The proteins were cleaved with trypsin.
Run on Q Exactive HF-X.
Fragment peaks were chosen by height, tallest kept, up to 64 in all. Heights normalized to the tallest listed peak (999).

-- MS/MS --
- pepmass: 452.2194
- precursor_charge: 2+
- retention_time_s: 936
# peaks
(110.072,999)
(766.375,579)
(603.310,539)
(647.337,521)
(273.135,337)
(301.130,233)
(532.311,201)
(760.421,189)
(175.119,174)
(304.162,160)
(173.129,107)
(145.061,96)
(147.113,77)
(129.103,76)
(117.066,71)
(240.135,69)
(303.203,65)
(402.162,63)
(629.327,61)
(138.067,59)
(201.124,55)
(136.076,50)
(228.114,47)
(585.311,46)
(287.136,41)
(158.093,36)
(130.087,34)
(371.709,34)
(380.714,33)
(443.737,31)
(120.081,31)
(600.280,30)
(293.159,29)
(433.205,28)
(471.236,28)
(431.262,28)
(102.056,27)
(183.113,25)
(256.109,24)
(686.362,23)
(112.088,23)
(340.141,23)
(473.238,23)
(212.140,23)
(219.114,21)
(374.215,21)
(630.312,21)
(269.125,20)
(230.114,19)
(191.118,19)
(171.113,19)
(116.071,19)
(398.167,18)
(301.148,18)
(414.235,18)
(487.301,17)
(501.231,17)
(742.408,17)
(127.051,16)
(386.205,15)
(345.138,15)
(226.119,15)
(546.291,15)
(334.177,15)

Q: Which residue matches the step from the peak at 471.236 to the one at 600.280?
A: The gap equals 129.044 and corresponds to glutamate (E), which has a residue mass of 129.043.

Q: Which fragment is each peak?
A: [(175.119, "y1+ +R"), (304.162, "y2+ +E"), (433.205, "y3+ +E"), (546.291, "y4+ +L"), (603.310, "y5+ +G"), (766.375, "y6+ +Y"), (301.130, "b2+ +HY"), (471.236, "b4+ +GL"), (600.280, "b5+ +E"), (158.093, "y1-NH3+"), (287.136, "y2-NH3+"), (340.141, "b3-H2O+"), (273.135, "a2+"), (171.113, "internal GL"), (334.177, "internal YGL"), (102.056, "immonium E"), (110.072, "immonium H"), (112.088, "immonium R-NH3"), (136.076, "immonium Y")]

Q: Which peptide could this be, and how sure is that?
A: HYGLEER, probability 0.99

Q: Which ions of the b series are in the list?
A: b2, b4 and b5.

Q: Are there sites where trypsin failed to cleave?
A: The peptide contains none.

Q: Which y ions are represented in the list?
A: y1, y2, y3, y4, y5 and y6.

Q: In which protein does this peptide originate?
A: Anti-sigma factor RshA (rshA, P9WJ69, Mycobacterium tuberculosis), residues 59 to 65.